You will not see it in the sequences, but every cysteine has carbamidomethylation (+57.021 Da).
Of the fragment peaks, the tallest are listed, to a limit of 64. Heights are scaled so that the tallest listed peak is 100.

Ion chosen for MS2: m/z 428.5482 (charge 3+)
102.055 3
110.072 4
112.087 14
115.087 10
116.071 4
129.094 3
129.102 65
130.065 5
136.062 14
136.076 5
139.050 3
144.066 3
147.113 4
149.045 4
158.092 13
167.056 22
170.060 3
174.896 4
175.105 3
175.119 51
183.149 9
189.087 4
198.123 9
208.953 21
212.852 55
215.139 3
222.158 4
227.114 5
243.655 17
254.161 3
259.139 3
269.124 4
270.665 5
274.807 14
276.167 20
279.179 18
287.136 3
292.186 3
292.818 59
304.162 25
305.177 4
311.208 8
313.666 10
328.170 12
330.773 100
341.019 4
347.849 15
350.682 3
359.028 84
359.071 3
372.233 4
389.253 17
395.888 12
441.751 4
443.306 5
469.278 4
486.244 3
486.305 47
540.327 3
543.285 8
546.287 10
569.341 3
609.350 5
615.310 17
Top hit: SRKVS[+79.9663]CPLTR
Confidence: confident, 99%
Other possibilities: n/a
Formula: C49H91N18O18PS; Calculated mass: 1282.6217 Da; Error: +0.8 ppm; From protein: F-BAR domain only protein 1 (FCHO1, O14526)
Ion assignments: 175.119 y1+ | 276.167 y2+ | 389.253 y3+ | 486.305 y4+ | 243.655 y4++ | 372.233 b3+ | 158.092 y1-NH3+ | 259.139 y2-NH3+ | 469.278 y4-NH3+ | 227.114 b2-NH3+ | 540.327 b5-H3PO4+ | 270.665 b5-H3PO4++ | 350.682 b6-H3PO4++ | 395.888 precursor-H3PO4+++ | 112.087 imm. R-NH3

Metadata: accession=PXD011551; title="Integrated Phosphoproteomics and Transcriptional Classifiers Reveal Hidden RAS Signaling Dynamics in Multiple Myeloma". Species: Homo sapiens. Sample details: health: multiple myeloma; strain: MM.1S; extract: phosphopeptide enrichment (Fe3+-IMAC). Cleaved with trypsin. MS instrument: Q Exactive Plus | fragmentation: HCD.